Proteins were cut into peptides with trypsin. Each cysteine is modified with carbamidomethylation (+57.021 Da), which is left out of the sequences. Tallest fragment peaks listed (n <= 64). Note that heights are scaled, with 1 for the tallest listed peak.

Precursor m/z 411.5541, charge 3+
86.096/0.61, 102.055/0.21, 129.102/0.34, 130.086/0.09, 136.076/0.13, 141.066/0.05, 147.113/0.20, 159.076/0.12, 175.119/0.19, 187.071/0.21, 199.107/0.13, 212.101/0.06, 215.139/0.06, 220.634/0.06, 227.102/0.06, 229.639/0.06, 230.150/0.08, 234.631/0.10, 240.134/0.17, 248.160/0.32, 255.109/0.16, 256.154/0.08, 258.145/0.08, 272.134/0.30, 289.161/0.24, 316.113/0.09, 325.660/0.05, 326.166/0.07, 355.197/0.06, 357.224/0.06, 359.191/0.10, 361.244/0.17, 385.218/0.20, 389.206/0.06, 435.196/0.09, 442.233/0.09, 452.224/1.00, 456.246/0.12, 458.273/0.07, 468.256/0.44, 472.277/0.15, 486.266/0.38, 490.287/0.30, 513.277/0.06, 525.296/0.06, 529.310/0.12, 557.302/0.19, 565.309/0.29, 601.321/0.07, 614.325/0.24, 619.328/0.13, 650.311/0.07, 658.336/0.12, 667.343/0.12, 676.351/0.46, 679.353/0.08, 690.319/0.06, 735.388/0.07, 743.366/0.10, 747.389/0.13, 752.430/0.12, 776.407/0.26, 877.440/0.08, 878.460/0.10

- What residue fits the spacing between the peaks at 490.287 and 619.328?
  The gap equals 129.041 and corresponds to glutamate (E), which has a residue mass of 129.043.

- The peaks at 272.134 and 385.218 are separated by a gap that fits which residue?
  Observed 113.084, residue mass 113.084, matched to leucine or isoleucine (L/I).

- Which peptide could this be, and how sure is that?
  DRLTAGEELTK (99%)

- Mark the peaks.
  y1+ at 147.113, y2+ at 248.160, y3+ at 361.244, y4+ at 490.287, y5+ at 619.328, y6+ at 676.351, y7+ at 747.389, b2+ at 272.134, b3+ at 385.218, b4+ at 486.266, b5+ at 557.302, b6+ at 614.325, b7+ at 743.366, y1-H2O+ at 129.102, y1-NH3+ at 130.086, y2-H2O+ at 230.150, y4-H2O+ at 472.277, y5-H2O+ at 601.321, y6-H2O+ at 658.336, b2-NH3+ at 255.109, b4-H2O+ at 468.256, b4-H2O++ at 234.631, a3+ at 357.224, a4+ at 458.273, a5+ at 529.310, internal GE-CO at 159.076, internal GE at 187.071, internal LT at 215.139, internal GEE at 316.113, imm L/I at 86.096, imm E at 102.055

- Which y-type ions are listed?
  y1, y2, y3, y4, y5, y6 and y7.